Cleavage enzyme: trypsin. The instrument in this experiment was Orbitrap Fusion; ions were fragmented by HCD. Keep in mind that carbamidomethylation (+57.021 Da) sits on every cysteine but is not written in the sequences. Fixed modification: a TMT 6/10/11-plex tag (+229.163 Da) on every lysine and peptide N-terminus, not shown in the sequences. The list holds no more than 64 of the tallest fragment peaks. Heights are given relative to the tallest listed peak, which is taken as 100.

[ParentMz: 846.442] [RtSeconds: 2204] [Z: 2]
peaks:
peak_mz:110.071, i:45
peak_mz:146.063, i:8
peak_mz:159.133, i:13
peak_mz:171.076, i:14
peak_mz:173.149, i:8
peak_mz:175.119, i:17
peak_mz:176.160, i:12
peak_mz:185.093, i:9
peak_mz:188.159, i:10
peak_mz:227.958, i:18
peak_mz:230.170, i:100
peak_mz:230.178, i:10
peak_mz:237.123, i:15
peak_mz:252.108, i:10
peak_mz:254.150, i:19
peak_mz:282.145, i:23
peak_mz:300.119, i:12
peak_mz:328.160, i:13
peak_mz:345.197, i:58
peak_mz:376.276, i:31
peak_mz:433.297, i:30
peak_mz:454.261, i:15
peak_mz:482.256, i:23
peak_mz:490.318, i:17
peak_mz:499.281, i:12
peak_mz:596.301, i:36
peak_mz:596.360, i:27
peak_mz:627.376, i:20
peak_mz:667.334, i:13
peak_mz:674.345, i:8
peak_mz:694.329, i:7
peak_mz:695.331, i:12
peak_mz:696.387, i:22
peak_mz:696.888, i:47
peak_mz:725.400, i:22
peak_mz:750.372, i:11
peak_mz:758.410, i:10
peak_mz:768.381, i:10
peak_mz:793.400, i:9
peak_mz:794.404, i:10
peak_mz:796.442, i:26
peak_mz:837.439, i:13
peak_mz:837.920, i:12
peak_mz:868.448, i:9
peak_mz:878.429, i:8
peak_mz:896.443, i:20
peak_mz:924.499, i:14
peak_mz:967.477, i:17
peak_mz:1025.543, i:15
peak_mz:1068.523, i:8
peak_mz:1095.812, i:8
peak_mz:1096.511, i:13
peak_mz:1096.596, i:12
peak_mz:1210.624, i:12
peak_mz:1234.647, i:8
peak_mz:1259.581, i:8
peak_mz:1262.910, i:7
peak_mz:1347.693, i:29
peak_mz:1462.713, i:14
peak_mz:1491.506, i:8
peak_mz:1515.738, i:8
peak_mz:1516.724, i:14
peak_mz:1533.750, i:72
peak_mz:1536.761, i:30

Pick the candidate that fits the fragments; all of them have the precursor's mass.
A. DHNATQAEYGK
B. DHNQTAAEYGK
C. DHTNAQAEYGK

A. How many b and y ions does each candidate match? 19 for A, 16 for B and 16 for C.

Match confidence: 0.99
Peak labels: immonium H 110.071; whole tag 230.170; int. HN 252.108; b1 345.197; y1 376.276; y2 433.297; a2 454.261; b2 482.256; b3 596.301; y3 596.360; b4 667.334; y10^2 674.345; y4 725.400; b5-18 750.372; b5 768.381; y5 796.442; parent-18^2 837.439; parent-17^2 837.920; a6 868.448; b6-18 878.429; b6 896.443; y6 924.499; b7 967.477; y7 1025.543; a8 1068.523; b8 1096.511; y9 1210.624; b9 1259.581; y10 1347.693